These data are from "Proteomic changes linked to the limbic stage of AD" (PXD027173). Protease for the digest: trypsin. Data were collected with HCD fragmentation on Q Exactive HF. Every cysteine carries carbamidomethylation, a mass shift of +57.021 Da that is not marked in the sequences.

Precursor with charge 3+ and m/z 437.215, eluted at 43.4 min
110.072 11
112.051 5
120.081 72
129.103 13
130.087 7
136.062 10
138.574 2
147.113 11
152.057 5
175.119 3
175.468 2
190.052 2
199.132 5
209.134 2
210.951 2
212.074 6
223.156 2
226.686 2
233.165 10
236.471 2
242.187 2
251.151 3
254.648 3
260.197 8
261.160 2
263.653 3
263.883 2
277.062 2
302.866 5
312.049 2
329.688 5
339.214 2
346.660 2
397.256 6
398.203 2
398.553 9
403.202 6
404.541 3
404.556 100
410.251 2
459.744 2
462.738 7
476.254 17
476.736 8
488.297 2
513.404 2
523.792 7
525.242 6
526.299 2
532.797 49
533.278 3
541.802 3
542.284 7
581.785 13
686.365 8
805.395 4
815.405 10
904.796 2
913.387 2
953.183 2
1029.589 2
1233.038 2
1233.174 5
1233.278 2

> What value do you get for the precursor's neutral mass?
1308.623 Da, which is the difference m/z − 1.00728 multiplied by 3.

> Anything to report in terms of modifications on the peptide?
Yes, the peptide has phosphorylation on S5.

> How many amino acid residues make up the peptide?
The peptide is 10 residues long.

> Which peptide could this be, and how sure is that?
#1 FLRAS[+79.9663]EEHLK (confidence 0.99)

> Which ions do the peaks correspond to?
y1 (147.113); y2 (260.197); y3 (397.256); y3 2+ (199.132); y4 (526.299); y4 2+ (263.653); y8 2+ (525.242); y9 2+ (581.785); b2 (261.160); b3 2+ (209.134); b4 (488.297); b7 (913.387); y1-H2O (129.103); y1-NH3 (130.087); y2-H2O (242.187); y4-H2O 2+ (254.648); y7-H3PO4 2+ (398.203); y8-H3PO4 2+ (476.254); y9-H3PO4 2+ (532.797); b6-H3PO4 (686.365); b7-H3PO4 (815.405); b8-H3PO4 2+ (476.736); b9-H3PO4 2+ (533.278); a2 (233.165); p-H3PO4 3+ (404.556); int. HL-CO (223.156); int. HL (251.151); H immonium (110.072); F immonium (120.081)

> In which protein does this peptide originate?
Nucleoside diphosphate kinase B (NME2, P22392), residues 40 to 49.